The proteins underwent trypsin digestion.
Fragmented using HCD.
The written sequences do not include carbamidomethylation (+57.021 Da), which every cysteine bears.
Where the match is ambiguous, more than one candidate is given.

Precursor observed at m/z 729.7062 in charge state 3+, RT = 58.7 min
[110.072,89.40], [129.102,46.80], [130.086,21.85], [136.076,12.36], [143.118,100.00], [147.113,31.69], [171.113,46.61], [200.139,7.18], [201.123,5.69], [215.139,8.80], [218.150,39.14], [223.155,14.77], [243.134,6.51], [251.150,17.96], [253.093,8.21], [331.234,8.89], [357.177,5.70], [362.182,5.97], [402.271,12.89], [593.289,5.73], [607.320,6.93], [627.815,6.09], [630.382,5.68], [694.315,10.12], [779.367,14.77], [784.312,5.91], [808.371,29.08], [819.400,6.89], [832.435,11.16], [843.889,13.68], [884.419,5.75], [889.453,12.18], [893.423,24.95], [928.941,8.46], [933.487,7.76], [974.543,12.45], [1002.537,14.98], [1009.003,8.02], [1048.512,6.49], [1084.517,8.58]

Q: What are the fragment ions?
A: 143.118 a2, 110.072 imm H, 129.102 y1-18, 171.113 b2, 218.150 y2, 147.113 y1, 893.423 b16(2+), 130.086 y1-17, 251.150 int IH, 1002.537 b9, 223.155 int IH-28, 779.367 b14(2+), 402.271 y4, 974.543 a9, 136.076 imm Y, 889.453 b8, 832.435 y8, 331.234 y3, 928.941 b17(2+), 253.093 int HD, 1009.003 y18(2+), 933.487 y9, 200.139 y2-18, 1048.512 y10, 627.815 b11(2+), 884.419 b16-18(2+), 593.289 y11(2+), 357.177 b4, 201.123 y2-17, 630.382 y6

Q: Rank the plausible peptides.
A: AVADYVRNIHDTSDLDAIAK (confidence 99%)

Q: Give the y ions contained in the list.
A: y1, y2, y3, y4, y6, y8, y9, y10, y11 and y18.

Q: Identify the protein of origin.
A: Constitutive coactivator of PPAR-gamma-like protein 1 (FAM120A, Q6A0A9), residues 285 to 304.

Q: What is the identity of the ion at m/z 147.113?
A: Peak at m/z 147.113, assigned y1: the last residue (K), charge 1+.